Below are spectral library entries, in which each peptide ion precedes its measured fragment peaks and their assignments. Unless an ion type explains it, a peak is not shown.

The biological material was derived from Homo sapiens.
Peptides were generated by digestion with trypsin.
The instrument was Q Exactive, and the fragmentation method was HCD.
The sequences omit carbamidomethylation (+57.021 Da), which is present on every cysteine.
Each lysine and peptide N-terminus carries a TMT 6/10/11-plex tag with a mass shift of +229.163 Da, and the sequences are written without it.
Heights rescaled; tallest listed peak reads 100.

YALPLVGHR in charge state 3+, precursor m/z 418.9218
136.075 2 immonium Y
158.092 7 y(1)-NH3
167.092 3 int(GH-CO)
175.119 29 y(1)
183.149 15 int(LP-CO)
195.088 14 int(GH)
211.144 6 int(LP)
230.170 35 tag ion
294.156 6 int(VGH)
295.151 6 y(2)-NH3
312.179 3 y(2)
352.172 10 y(3)-NH3
365.238 14 a(1)
369.199 36 y(3)
393.233 46 b(1)
436.275 20 a(2)
450.256 2 y(4)-H2O
451.241 2 y(4)-NH3
464.270 98 b(2)
468.267 55 y(4)
549.359 16 a(3)
577.355 100 b(3)
581.351 26 y(5)
661.377 2 y(6)-NH3
674.407 3 b(4)
678.404 19 y(6)
787.486 2 b(5)
Estimated confidence: 99%

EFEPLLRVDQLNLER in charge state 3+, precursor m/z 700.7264
120.081 16 immonium F
158.093 13 y(1)-NH3
175.119 74 y(1)
183.149 10 int(PL-CO)
211.145 11 int(PL)
227.103 11 int(EP)
228.134 7 int(LN)
230.170 42 tag ion
277.118 7 int(FE)
304.163 7 y(2)
331.218 13 a(1)
359.213 30 b(1)
478.286 7 a(2)
506.281 21 b(2)
514.262 8 y(4)-NH3
531.290 8 y(4)
557.826 12 b(7)++
607.328 16 a(3)
635.324 100 b(3)
644.374 12 y(5)
664.875 56 b(9)++
694.426 13 int(PLLRVD)
724.916 7 y(12)-NH3++
728.904 26 b(10)++
732.378 12 b(4)
733.429 45 y(12)++
754.421 7 y(6)-H2O
755.404 14 y(6)-NH3
772.432 56 y(6)
785.446 15 b(11)++
817.466 11 a(5)
842.466 36 b(12)++
845.461 32 b(5)
871.487 16 y(14)++
887.458 24 y(7)
899.011 7 b(13)++
963.526 10 b(14)++
986.527 24 y(8)
1125.599 14 y(9)-NH3
1238.683 9 y(10)-NH3
1448.821 8 y(12)-NH3
Estimated confidence: 99%

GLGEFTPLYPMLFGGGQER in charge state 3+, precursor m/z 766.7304
120.081 34 immonium F
136.076 58 immonium Y
175.119 25 y(1)
183.149 31 int(PL-CO)
201.106 40 int(PM-CO)
211.144 31 int(PL)
229.100 47 int(PM)
230.170 40 tag ion
287.135 4 y(2)-NH3
287.192 11 b(1)
342.184 20 int(PML)
372.281 5 a(2)
400.276 13 b(2)
457.296 18 b(3)
546.264 14 y(5)
558.345 19 a(4)
586.262 4 y(6)-NH3
586.340 88 b(4)
603.285 58 y(6)
705.416 13 a(5)
733.408 56 b(5)
750.353 61 y(7)
806.457 22 a(6)
816.445 55 b(6)-H2O
834.455 83 b(6)
863.437 33 y(8)
931.508 5 b(7)
994.479 15 y(9)
1016.596 17 a(8)
1044.593 50 b(8)
1074.504 4 y(10)-NH3
1091.531 100 y(10)
1207.658 12 b(9)
1254.597 11 y(11)
Estimated confidence: 99%

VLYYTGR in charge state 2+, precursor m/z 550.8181
136.076 35 immonium Y
158.093 19 y(1)-NH3
175.119 30 y(1)
215.114 9 y(2)-NH3
230.170 100 tag ion
232.141 7 y(2)
237.123 2 int(YT-CO)
249.159 5 int(LY-CO)
265.118 4 int(YT)
277.155 8 int(LY)
299.139 5 int(YY-CO)
301.244 21 a(1)
316.162 10 y(3)-NH3
327.134 2 int(YY)
329.239 29 b(1)
333.189 5 y(3)
414.328 2 a(2)
442.323 36 b(2)
479.225 6 y(4)-NH3
496.252 6 y(4)
577.390 7 a(3)
605.387 35 b(3)
659.317 8 y(5)
740.457 4 a(4)
768.451 10 b(4)
772.400 16 y(6)
Estimated confidence: 99%

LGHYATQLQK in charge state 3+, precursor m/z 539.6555
136.076 74 immonium Y
207.113 1 int(YA-CO)
230.113 6 int(TQ)
230.170 47 tag ion
235.107 4 int(YA)
244.157 2 y(2)-NH3++
269.170 34 b(3)++
315.259 7 a(1)
343.254 9 b(1)
350.702 21 b(4)++
376.275 47 y(1)
386.220 15 b(5)++
400.275 31 b(2)
427.739 30 b(6)-H2O++
436.745 3 b(6)++
486.325 5 y(2)-H2O
487.307 15 y(2)-NH3
491.768 3 b(7)-H2O++
500.774 3 b(7)++
504.334 39 y(2)
509.339 26 a(3)
537.334 100 b(3)
617.418 30 y(3)
672.402 8 a(4)
700.398 12 b(4)
728.450 11 y(4)-NH3
743.436 3 a(5)
745.478 7 y(4)
771.434 7 b(5)
846.524 9 y(5)
854.472 6 b(6)-H2O
872.480 3 b(6)
917.557 3 y(6)
Estimated confidence: 99%